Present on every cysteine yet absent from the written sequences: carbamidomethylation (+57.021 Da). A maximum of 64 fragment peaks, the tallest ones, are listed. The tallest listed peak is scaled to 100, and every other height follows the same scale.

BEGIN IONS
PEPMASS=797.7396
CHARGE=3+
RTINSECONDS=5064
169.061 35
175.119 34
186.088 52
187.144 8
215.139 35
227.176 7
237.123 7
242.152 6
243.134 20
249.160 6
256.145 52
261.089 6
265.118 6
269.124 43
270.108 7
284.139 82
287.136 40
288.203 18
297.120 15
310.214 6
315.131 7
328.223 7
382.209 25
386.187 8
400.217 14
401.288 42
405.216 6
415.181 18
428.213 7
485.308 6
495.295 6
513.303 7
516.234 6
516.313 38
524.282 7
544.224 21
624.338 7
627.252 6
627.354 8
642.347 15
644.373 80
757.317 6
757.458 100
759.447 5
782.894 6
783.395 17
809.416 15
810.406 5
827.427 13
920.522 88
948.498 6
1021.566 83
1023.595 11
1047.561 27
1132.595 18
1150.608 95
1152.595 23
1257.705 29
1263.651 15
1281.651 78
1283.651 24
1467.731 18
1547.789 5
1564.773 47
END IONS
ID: GQTLLEGQPWMETYLQDILR (confident)
Modifications: none; Matched intensity: 88%; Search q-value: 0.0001; Protein match: Collagen alpha-6(VI) chain (COL6A6, A6NMZ7); Residues: 1200-1219; Organism: Homo sapiens; Residues whose order the peaks leave open: G1-Q2, G7-Q8
Interpreted peaks: y6 = 757.458; y9 = 1150.608; y7 = 920.522; y8 = 1021.566; int(PW) = 284.139; y5 = 644.373; y10 = 1281.651; b2 = 186.088; int(PW-CO) = 256.145; y12 = 1564.773; b3-H2O = 269.124; y3 = 401.288; b3 = 287.136; y4 = 516.313; int(TL) = 215.139; b2-NH3 = 169.061; y1 = 175.119; b4-H2O = 382.209; int(PWME) = 544.224; int(LE) = 243.134; y9-H2O = 1132.595; y11 = 1467.731; y2 = 288.203; int(PWM) = 415.181; b8-H2O = 809.416; b6 = 642.347; int(EGQ-H2O) = 297.120; y10-H2O = 1263.651; b4 = 400.217; b8 = 827.427; int(TL-CO) = 187.144; int(EGQ) = 315.131; int(LL) = 227.176; int(TLL) = 328.223; int(TY-CO) = 237.123; b3-NH3 = 270.108; b6-H2O = 624.338; b5 = 513.303; int(LEGQ) = 428.213; y12^2 = 782.894; b5-H2O = 495.295; int(YLQ) = 405.216; int(TY) = 265.118; a5 = 485.308; int(LQ) = 242.152; int(TLL-H2O) = 310.214; int(ME) = 261.089; b8-NH3 = 810.406

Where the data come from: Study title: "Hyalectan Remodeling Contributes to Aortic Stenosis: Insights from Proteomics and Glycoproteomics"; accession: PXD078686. Origin (species): Homo sapiens. Sample details: material: aortic valve leaflet; extract: 4 M guanidine hydrochloride extract (core matrisome), deglycosylated. Protein cleavage by trypsin. Tandem mass spectra were obtained on Q Exactive HF by means of HCD fragmentation.